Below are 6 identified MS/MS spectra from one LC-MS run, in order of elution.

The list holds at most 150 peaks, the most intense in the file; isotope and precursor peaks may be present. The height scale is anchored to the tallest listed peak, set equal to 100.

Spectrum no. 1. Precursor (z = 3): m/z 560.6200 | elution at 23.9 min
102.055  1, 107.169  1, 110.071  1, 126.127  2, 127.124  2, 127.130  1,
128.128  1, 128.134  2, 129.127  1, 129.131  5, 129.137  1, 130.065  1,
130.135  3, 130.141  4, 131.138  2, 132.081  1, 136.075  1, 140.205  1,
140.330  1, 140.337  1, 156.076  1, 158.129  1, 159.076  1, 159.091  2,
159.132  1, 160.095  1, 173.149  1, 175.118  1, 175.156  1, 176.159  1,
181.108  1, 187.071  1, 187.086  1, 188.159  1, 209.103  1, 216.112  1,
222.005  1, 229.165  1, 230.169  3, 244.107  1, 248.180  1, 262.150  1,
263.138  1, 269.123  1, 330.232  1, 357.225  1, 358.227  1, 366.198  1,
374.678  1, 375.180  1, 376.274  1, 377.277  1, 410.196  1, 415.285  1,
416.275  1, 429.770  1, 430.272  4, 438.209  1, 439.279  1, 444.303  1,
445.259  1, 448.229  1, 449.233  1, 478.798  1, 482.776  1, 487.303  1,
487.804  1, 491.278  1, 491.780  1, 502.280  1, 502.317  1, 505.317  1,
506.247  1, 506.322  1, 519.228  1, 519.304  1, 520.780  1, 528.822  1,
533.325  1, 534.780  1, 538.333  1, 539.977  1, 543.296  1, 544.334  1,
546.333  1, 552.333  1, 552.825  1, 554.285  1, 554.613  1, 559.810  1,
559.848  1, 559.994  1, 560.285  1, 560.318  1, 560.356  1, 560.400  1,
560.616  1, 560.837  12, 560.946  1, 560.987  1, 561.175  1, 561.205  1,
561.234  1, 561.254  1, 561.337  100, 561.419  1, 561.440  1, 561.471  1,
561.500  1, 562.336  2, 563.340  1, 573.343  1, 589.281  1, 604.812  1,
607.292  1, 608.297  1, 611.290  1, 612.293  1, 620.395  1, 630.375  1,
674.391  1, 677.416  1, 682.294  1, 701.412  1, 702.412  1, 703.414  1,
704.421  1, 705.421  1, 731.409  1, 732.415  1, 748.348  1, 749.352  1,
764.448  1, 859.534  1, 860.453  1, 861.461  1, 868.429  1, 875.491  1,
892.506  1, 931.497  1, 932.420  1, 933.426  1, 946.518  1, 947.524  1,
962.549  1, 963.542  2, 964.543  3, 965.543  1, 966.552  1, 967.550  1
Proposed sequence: (tmt)-TLETGEAHYWSR at M+1 - very likely
Matched intensity: 17%
Cleavages seen: 10 of 11
Annotated peaks: 129.131 is reporter ion, 130.141 is reporter ion, 130.135 is reporter ion, 230.169 is tag ion, 128.134 is reporter ion, 126.127 is reporter ion, 159.091 is Imm-W, 127.124 is reporter ion, 131.138 is reporter ion, 110.071 is Imm-H, 611.290 is y4, 374.678 is y5++, 560.285 is parent+++, 860.453 is b6, 448.229 is y3, 175.118 is y1, 129.137 is reporter ion, 573.343 is b3, 102.055 is Imm-E, 612.293 is y4 isotope, 931.497 is b7, 703.414 is a5, 748.348 is y5, 731.409 is b5, 136.075 is Imm-Y, 128.128 is reporter ion, 375.180 is y5++ isotope, 410.196 is y6++, 704.421 is a5 isotope, 554.613 is parent-NH3+++, 160.095 is Imm-W isotope, 534.780 is b8++, 861.461 is b6 isotope, 444.303 is b2, 127.130 is reporter ion, 129.127 is reporter ion, 449.233 is y3 isotope, 262.150 is y2, 749.352 is y5 isotope, 732.415 is b5 isotope, 674.391 is b4

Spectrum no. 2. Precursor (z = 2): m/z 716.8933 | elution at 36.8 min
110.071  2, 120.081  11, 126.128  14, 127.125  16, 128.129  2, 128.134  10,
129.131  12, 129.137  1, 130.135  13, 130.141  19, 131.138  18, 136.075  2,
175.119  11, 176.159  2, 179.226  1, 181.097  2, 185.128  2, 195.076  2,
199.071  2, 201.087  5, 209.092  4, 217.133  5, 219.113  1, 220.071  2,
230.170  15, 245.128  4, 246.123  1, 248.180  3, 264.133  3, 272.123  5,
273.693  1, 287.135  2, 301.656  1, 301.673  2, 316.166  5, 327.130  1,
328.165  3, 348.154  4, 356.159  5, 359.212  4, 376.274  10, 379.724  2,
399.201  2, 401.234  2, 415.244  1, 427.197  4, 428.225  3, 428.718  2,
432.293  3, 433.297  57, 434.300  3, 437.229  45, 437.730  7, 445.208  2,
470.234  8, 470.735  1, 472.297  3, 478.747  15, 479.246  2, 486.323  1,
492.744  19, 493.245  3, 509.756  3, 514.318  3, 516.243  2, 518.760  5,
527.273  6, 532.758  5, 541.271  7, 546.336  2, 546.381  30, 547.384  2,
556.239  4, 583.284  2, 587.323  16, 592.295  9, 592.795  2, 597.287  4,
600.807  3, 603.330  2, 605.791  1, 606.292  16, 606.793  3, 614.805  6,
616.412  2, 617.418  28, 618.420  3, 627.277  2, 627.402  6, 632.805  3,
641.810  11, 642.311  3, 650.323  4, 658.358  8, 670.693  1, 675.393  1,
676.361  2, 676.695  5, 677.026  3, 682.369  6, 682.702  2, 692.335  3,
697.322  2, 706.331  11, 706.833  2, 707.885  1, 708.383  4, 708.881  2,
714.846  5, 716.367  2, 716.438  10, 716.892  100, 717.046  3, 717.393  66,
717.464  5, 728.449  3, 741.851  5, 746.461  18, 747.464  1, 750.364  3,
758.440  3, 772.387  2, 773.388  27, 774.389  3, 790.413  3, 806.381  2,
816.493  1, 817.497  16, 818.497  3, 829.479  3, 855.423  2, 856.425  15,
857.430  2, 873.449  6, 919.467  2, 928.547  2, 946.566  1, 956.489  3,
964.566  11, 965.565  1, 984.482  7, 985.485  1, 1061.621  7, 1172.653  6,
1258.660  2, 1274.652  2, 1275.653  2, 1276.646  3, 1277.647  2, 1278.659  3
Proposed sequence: (tmt)-GNLLMAVSNER - very likely
Matched intensity: 32%
Cleavages seen: 7 of 10
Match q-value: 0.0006
From protein: Glutamine-dependent NAD(+) synthetase (nadE, A0A6P1ZIT3)
Taxon: Oceanidesulfovibrio marinus
Annotated peaks: 716.892 is parent++, 717.393 is parent++ isotope, 130.141 is reporter ion, 131.138 is reporter ion, 127.125 is reporter ion, 230.170 is tag ion, 126.128 is reporter ion, 130.135 is reporter ion, 129.131 is reporter ion, 175.119 is y1, 128.134 is reporter ion, 627.402 is b4, 708.383 is parent-NH3++, 829.479 is b6, 514.318 is b3, 758.440 is b5, 919.467 is y8, 928.547 is b7, 708.881 is parent-NH3++ isotope, 1258.660 is b10, 128.129 is reporter ion, 806.381 is y7, 401.234 is b2, 287.135 is y2-NH3, 129.137 is reporter ion, 486.323 is a3, 707.885 is parent-H2O++

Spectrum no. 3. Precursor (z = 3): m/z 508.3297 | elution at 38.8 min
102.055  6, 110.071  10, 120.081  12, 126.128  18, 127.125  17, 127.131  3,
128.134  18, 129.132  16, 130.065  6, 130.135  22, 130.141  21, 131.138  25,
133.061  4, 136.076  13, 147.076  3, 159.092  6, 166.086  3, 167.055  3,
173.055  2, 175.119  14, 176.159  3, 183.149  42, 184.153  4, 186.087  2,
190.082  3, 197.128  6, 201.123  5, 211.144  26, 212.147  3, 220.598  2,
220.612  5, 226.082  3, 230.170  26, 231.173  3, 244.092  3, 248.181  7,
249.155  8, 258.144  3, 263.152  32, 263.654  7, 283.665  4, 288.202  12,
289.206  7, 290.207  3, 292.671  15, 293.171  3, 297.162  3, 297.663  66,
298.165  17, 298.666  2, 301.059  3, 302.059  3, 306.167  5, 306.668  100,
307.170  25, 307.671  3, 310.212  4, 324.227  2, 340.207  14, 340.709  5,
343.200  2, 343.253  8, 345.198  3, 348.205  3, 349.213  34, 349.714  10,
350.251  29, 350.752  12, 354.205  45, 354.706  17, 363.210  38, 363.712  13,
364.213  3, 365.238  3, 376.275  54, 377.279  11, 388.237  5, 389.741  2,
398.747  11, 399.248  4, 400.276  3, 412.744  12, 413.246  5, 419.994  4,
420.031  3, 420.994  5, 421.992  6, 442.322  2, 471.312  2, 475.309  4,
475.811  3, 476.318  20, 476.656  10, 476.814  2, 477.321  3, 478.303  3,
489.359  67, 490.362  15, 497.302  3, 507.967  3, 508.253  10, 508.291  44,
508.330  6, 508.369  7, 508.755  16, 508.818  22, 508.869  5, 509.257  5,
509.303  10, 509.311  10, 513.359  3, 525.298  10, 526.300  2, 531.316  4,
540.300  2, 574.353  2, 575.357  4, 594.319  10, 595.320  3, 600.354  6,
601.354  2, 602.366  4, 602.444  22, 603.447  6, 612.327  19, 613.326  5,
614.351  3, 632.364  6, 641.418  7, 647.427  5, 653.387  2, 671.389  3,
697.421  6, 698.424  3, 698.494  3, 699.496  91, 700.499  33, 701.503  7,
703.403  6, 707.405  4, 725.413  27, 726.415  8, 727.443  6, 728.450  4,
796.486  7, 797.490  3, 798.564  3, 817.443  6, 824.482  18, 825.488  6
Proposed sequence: (tmt)-TGHSLVPLLK(tmt) - near certain
Matched intensity: 68%
Cleavages seen: 8 of 9
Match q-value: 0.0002
From protein: Adenylosuccinate lyase (DQK91_02565, A0A6P1ZM09)
Taxon: Oceanidesulfovibrio marinus
Annotated peaks: 306.668 is b4++, 699.496 is y4, 489.359 is y2, 297.663 is b4-H2O++, 376.275 is y1, 354.205 is b5-H2O++, 183.149 is int. PL-CO, 363.210 is b5++, 700.499 is y4 isotope, 263.152 is b3++, 350.251 is y4++, 725.413 is b5, 211.144 is int. PL, 230.170 is tag ion, 131.138 is reporter ion, 307.170 is b4++ isotope, 130.135 is reporter ion, 602.444 is y3, 130.141 is reporter ion, 612.327 is b4, 824.482 is b6, 128.134 is reporter ion, 126.128 is reporter ion, 354.706 is b5-H2O++ isotope, 127.125 is reporter ion, 298.165 is b4-H2O++ isotope, 129.132 is reporter ion, 490.362 is y2 isotope, 363.712 is b5++ isotope, 350.752 is y4++ isotope, 412.744 is b6++, 377.279 is y1 isotope, 594.319 is b4-H2O, 525.298 is b3, 110.071 is Imm-H, 726.415 is b5 isotope, 263.654 is b3++ isotope, 796.486 is a6, 701.503 is y4 2nd isotope, 603.447 is y3 isotope, 825.488 is b6 isotope, 197.128 is int. VP, 508.330 is parent+++, 697.421 is a5, 388.237 is b2, 201.123 is int. SL, 413.246 is b6++ isotope, 613.326 is b4 isotope, 707.405 is b5-H2O, 184.153 is int. PL-CO isotope, 310.212 is int. LVP, 797.490 is a6 isotope, 212.147 is int. PL isotope, 127.131 is reporter ion, 798.564 is y5, 364.213 is b5++ 2nd isotope, 231.173 is tag ion isotope, 595.320 is b4-H2O isotope, 307.671 is b4++ 2nd isotope, 698.424 is a5 isotope, 497.302 is a3, 574.353 is b9++, 526.300 is b3 isotope, 298.666 is b4-H2O++ 2nd isotope, 324.227 is int. PLL

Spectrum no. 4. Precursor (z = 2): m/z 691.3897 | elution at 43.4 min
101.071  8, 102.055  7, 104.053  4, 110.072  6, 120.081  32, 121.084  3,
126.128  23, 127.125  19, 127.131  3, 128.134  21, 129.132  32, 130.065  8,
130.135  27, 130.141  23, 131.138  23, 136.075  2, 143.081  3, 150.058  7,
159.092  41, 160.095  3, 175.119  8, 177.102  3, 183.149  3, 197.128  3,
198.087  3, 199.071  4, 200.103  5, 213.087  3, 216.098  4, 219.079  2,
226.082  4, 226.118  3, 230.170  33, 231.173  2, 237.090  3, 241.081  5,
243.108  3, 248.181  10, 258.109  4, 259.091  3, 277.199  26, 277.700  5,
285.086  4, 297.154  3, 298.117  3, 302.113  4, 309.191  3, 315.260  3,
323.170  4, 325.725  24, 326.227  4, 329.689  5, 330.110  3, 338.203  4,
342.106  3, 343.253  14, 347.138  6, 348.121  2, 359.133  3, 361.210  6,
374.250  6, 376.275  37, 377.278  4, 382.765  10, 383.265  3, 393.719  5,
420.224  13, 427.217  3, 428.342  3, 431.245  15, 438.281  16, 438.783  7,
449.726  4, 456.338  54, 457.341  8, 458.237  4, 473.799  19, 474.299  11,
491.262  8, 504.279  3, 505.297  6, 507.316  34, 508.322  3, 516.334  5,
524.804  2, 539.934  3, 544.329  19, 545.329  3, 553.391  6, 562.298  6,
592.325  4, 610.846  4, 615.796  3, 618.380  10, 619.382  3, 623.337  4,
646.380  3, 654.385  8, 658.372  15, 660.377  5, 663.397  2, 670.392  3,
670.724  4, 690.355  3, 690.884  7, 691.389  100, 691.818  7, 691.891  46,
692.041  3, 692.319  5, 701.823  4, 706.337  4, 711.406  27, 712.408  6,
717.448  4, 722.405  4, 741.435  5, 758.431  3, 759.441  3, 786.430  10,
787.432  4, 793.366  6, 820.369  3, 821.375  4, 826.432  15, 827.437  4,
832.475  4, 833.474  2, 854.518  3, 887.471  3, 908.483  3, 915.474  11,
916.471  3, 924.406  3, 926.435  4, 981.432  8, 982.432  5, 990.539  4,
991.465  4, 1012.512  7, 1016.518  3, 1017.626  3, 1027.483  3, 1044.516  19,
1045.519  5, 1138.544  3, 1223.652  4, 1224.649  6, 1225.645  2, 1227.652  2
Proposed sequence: (tmt)-MLWVSC(cam)K(tmt) - very likely
Matched intensity: 36%
Cleavages seen: 5 of 6
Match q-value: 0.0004
Annotated peaks: 691.389 is parent++, 691.891 is parent++ isotope, 159.092 is Imm-W, 376.275 is y1, 230.170 is tag ion, 129.132 is reporter ion, 130.135 is reporter ion, 126.128 is reporter ion, 131.138 is reporter ion, 130.141 is reporter ion, 128.134 is reporter ion, 127.125 is reporter ion, 361.210 is b1, 660.377 is b3, 741.435 is b4-H2O, 623.337 is y3, 104.053 is Imm-M, 377.278 is y1 isotope, 722.405 is y4, 759.441 is b4, 127.131 is reporter ion, 908.483 is y5, 160.095 is Imm-W isotope, 231.173 is tag ion isotope
Further peaks fit a co-eluting peptide: (tmt)-FQIVDTGVGMSSDEISR, charge 3, m/z 690.69; its peaks: 175.119 is y1, 504.279 is y4, 505.297 is b2, 618.380 is b3, 706.337 is y6, 717.448 is b4, 793.366 is y7, 832.475 is b5, 924.406 is y8, 981.432 is y9, 990.539 is b7

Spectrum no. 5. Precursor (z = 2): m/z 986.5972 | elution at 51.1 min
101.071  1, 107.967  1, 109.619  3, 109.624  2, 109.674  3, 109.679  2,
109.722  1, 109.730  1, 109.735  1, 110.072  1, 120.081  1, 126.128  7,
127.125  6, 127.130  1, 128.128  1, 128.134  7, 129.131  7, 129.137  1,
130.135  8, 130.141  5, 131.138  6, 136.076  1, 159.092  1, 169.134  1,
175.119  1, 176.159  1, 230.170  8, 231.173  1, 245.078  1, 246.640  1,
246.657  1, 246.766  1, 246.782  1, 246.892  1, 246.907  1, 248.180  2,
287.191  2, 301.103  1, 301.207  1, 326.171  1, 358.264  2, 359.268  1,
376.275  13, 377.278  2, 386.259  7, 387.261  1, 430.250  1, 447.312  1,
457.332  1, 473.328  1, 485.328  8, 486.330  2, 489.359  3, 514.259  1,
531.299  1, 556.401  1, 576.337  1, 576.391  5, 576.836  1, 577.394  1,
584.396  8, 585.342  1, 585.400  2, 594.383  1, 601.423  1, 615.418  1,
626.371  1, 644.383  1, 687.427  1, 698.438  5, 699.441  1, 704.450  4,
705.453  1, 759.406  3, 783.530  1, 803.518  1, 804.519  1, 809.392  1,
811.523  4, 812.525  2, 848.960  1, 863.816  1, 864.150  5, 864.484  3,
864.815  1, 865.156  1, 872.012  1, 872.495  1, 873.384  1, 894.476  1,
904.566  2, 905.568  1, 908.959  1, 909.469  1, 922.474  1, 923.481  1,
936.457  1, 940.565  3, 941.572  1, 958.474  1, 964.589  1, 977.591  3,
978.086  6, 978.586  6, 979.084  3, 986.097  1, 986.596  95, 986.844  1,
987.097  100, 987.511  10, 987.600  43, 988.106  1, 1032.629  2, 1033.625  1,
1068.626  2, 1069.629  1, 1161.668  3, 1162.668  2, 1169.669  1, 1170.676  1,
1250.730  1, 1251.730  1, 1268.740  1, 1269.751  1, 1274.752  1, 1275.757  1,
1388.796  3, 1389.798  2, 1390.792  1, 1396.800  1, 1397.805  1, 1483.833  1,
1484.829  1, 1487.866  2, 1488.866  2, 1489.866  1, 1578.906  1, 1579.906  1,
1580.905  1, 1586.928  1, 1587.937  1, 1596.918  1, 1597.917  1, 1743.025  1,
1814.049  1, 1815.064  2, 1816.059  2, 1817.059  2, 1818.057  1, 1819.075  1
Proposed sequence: (tmt)-GVVVNIEQTVQSIK(tmt) - near certain
Matched intensity: 85%
Cleavages seen: 13 of 13
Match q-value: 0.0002
From protein: Cell division protein FtsA (ftsA, A0A6P1ZMZ6)
Taxon: Oceanidesulfovibrio marinus
Annotated peaks: 987.097 is parent++ isotope, 986.596 is parent++, 987.600 is parent++ 2nd isotope, 376.275 is y1, 130.135 is reporter ion, 230.170 is tag ion, 485.328 is b3, 584.396 is b4, 386.259 is b2, 126.128 is reporter ion, 129.131 is reporter ion, 128.134 is reporter ion, 978.086 is parent-NH3++, 127.125 is reporter ion, 131.138 is reporter ion, 978.586 is parent-NH3++ isotope, 130.141 is reporter ion, 576.391 is y3, 698.438 is b5, 704.450 is y4, 811.523 is b6, 1161.668 is y8, 1388.796 is y10, 489.359 is y2, 977.591 is parent-H2O++, 979.084 is parent-NH3++ 2nd isotope, 940.565 is b7, 904.566 is y6, 1487.866 is y11, 1389.798 is y10 isotope, 358.264 is a2, 1032.629 is y7, 377.278 is y1 isotope, 1068.626 is b8, 1162.668 is y8 isotope, 585.400 is b4 isotope, 812.525 is b6 isotope, 287.191 is b1, 486.330 is b3 isotope, 1488.866 is y11 isotope, 803.518 is y5, 1396.800 is b11, 1586.928 is y12, 1274.752 is y9, 941.572 is b7 isotope, 1169.669 is b9, 1268.740 is b10, 699.441 is b5 isotope, 705.453 is y4 isotope, 1578.906 is b13-H2O, 577.394 is y3 isotope, 1587.937 is y12 isotope, 457.332 is a3, 387.261 is b2 isotope, 905.568 is y6 isotope, 1397.805 is b11 isotope, 1269.751 is b10 isotope, 1483.833 is b12, 1596.918 is b13, 1275.757 is y9 isotope, 1069.629 is b8 isotope, 1579.906 is b13-H2O isotope, 783.530 is a6, 128.128 is reporter ion, 1390.792 is y10 2nd isotope, 1250.730 is b10-H2O, 231.173 is tag ion isotope, 1033.625 is y7 isotope, 1484.829 is b12 isotope, 804.519 is y5 isotope, 1170.676 is b9 isotope, 556.401 is a4, 687.427 is y4-NH3, 1597.917 is b13 isotope, 1580.905 is b13-H2O 2nd isotope, 1489.866 is y11 2nd isotope, 988.106 is parent++ 3rd isotope, 359.268 is a2 isotope, 127.130 is reporter ion, 1251.730 is b10-H2O isotope, 129.137 is reporter ion, 101.071 is Imm-Q

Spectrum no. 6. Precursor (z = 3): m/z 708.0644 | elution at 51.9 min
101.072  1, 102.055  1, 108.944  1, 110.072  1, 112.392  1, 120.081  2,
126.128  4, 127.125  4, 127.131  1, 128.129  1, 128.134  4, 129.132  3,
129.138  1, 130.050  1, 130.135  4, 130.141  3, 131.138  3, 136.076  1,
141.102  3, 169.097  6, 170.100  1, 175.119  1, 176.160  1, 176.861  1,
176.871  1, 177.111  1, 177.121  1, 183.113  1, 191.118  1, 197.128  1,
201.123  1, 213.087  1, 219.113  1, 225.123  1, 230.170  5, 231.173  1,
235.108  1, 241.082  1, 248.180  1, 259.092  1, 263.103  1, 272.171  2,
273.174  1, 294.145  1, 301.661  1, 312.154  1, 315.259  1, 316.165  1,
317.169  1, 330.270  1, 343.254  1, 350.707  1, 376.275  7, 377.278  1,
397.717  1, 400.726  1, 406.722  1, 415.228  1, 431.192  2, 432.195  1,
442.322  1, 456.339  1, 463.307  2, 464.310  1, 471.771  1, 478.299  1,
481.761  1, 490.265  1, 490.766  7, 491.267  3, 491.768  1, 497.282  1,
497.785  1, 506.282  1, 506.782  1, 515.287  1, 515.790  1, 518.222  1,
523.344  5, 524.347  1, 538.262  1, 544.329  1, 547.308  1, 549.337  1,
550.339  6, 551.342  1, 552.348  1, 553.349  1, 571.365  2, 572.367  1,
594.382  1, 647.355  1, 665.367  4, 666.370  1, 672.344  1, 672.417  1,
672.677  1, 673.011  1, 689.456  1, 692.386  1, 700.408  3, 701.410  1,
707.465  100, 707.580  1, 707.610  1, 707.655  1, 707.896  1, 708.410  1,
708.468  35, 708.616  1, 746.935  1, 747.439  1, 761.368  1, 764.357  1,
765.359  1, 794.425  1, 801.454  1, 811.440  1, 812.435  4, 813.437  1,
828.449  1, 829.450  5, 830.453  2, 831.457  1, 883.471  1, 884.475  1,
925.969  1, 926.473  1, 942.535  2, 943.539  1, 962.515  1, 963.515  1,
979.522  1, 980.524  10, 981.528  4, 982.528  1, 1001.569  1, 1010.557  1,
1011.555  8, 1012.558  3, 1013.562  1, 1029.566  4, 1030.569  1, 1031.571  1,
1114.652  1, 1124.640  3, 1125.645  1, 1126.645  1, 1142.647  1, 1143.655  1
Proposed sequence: (tmt)-LVEEELSIPAFDSSK(tmt) - near certain
Matched intensity: 47%
Cleavages seen: 14 of 14
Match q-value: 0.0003
Annotated peaks: 980.524 is y7, 1011.555 is b7-H2O, 376.275 is y1, 490.766 is y7++, 550.339 is y3, 169.097 is int. PA, 829.450 is b5, 230.170 is tag ion, 1029.566 is b7, 981.528 is y7 isotope, 128.134 is reporter ion, 130.135 is reporter ion, 665.367 is y4, 812.435 is y5, 126.128 is reporter ion, 127.125 is reporter ion, 1012.558 is b7-H2O isotope, 129.132 is reporter ion, 131.138 is reporter ion, 1124.640 is b8-H2O, 130.141 is reporter ion, 141.102 is int. PA-CO, 491.267 is y7++ isotope, 700.408 is b4, 463.307 is y2, 120.081 is Imm-F, 942.535 is b6, 431.192 is int. PAFD, 571.365 is b3, 830.453 is b5 isotope, 883.471 is y6, 442.322 is b2, 1030.569 is b7 isotope, 102.055 is Imm-E, 183.113 is int. LS-H2O, 1125.645 is b8-H2O isotope, 316.165 is int. PAF, 551.342 is y3 isotope, 813.437 is y5 isotope, 377.278 is y1 isotope, 343.254 is b1, 666.370 is y4 isotope, 811.440 is b5-H2O, 701.410 is b4 isotope, 943.539 is b6 isotope, 884.475 is y6 isotope, 982.528 is y7 2nd isotope, 962.515 is y7-H2O, 1013.562 is b7-H2O 2nd isotope, 1142.647 is b8, 801.454 is a5, 481.761 is y7-H2O++, 553.349 is b3-H2O, 572.367 is b3 isotope, 491.768 is y7++ 2nd isotope, 831.457 is b5 2nd isotope, 259.092 is int. EE, 201.123 is int. LS, 170.100 is int. PA isotope, 1126.645 is b8-H2O 2nd isotope, 464.310 is y2 isotope, 263.103 is int. FD, 231.173 is tag ion isotope, 1143.655 is b8 isotope, 129.138 is reporter ion, 191.118 is int. AF-CO, 1114.652 is a8, 1031.571 is b7 2nd isotope, 552.348 is y3 2nd isotope, 547.308 is y8++, 241.082 is int. EE-H2O, 647.355 is y4-H2O, 1001.569 is a7, 127.131 is reporter ion, 235.108 is int. FD-CO, 794.425 is y5-H2O, 432.195 is int. PAFD isotope, 397.717 is y5-H2O++, 406.722 is y5++, 219.113 is int. AF, 963.515 is y7-H2O isotope, 315.259 is a1, 672.417 is a4, 317.169 is int. PAF isotope, 518.222 is int. PAFDS, 128.129 is reporter ion

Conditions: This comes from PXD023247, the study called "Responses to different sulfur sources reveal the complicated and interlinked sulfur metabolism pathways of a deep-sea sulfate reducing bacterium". Species of origin: Oceanidesulfovibrio marinus. The sample: run type: fraction series; strain: CS1; material: cells. Protease: trypsin. The peptide ions were fragmented by HCD; the mass spectrometer was Q Exactive Plus.